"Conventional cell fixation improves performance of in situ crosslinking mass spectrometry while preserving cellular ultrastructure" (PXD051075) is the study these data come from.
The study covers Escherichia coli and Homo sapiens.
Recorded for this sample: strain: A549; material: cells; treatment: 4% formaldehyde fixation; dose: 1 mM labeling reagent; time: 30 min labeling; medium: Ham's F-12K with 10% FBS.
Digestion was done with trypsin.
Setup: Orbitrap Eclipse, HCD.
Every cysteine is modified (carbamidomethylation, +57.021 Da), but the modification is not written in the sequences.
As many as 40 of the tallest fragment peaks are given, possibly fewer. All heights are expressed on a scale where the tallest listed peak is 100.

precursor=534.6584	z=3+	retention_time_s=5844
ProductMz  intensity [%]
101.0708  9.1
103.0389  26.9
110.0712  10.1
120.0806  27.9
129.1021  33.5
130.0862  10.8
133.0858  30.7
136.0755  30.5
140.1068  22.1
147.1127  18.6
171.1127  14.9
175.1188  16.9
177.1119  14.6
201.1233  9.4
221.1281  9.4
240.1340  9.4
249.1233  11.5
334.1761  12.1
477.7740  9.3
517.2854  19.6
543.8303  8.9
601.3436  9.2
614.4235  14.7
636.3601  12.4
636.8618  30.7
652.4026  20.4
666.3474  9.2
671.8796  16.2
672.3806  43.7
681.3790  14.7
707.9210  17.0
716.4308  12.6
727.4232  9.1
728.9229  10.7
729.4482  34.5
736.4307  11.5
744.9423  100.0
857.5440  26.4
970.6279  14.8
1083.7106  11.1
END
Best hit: IGQGYLIKDGK(+56.03)LIK
Probability: 85%
Alternatives: nothing close
Mods: propionylation on K11 | Protein: Large ribosomal subunit protein uL3 (RPL3, P39023) | Protein positions: 287-300 | Measured neutral mass: 1600.953 Da | Order not fixed by the main ion series: G4-Y5, G10-I13
Peaks accounted for: 101.07 -> imm. Q; 129.10 -> y1-H2O; 130.09 -> y1-NH3; 136.08 -> imm. Y; 147.11 -> y1; 171.11 -> b2; 334.18 -> int GYL; 614.42 -> y5; 652.40 -> y11++; 707.92 -> y12-NH3++; 716.43 -> y12++; 729.45 -> y6; 736.43 -> y13-NH3++; 744.94 -> y13++; 857.54 -> y7; 970.63 -> y8; 1083.71 -> y9